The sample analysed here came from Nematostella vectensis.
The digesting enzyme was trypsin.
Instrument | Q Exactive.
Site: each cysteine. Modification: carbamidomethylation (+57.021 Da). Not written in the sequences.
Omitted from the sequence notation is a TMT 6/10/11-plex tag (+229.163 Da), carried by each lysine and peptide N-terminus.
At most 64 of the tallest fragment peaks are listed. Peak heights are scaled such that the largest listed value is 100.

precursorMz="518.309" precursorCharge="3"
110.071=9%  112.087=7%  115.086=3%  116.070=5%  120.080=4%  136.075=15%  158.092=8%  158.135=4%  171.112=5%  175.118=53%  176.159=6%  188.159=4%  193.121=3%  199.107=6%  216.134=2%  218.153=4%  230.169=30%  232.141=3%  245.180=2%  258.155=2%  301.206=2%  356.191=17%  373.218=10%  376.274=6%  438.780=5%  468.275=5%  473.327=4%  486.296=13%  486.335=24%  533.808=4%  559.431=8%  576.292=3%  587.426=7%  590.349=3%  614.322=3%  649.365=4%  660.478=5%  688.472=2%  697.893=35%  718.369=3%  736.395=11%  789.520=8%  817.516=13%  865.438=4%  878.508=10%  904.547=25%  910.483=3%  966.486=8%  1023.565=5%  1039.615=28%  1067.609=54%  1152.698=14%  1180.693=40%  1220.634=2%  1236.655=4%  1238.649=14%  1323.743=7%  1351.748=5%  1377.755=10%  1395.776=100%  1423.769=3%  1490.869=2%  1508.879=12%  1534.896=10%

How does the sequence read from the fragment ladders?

The 3+ precursor at m/z 518.309 corresponds to a neutral mass of 1551.905 Da.

The y series is read from the C-terminus and starts from water plus a proton (19.018):
y1 175.118: +156.100 = R
y3 373.218: +198.100 = a gap that fits P + T (order open)
y4 486.296: +113.078 = L/I
y5 649.365: +163.069 = Y
y6 736.395: +87.030 = S
y7 865.438: +129.043 = E
y8 966.486: +101.048 = T
Last y ion to MH+: 586.43 = K(+229.16) with the terminal +229.16

Series: b; read from: N-terminus; start: a proton (1.007):
b1 587.426: +586.419 = K(+229.16) with the terminal +229.16
b2 688.472: +101.046 = T
b3 817.516: +129.044 = E
b4 904.547: +87.031 = S
b5 1067.609: +163.062 = Y
b6 1180.693: +113.084 = L/I
Gap between the last b ion and the whole peptide (MH+, less water): 354.21 = a gap, not read here

So far the sequence reads KTESYL[gap 198.100]R, with masses in place of the unread parts. L stands for leucine or isoleucine, which have the same mass.

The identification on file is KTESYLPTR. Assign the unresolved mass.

PT weighs 198.100, for the gap of 198.100.
Calculated mass 1551.903 Da; observed 1551.905 Da.

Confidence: 99%
Peak assignments:
mz,ion
112.087,immonium R-17
136.075,immonium Y
158.092,y_1-17
171.112,internal-PT-28
175.118,y_1
199.107,internal-PT
230.169,whole tag
258.155,y_2-18
356.191,y_3-17
373.218,y_3
486.296,y_4
559.431,a_1
587.426,b_1
649.365,y_5
660.478,a_2
688.472,b_2
736.395,y_6
789.520,a_3
817.516,b_3
865.438,y_7
904.547,b_4
966.486,y_8
1039.615,a_5
1067.609,b_5
1152.698,a_6
1180.693,b_6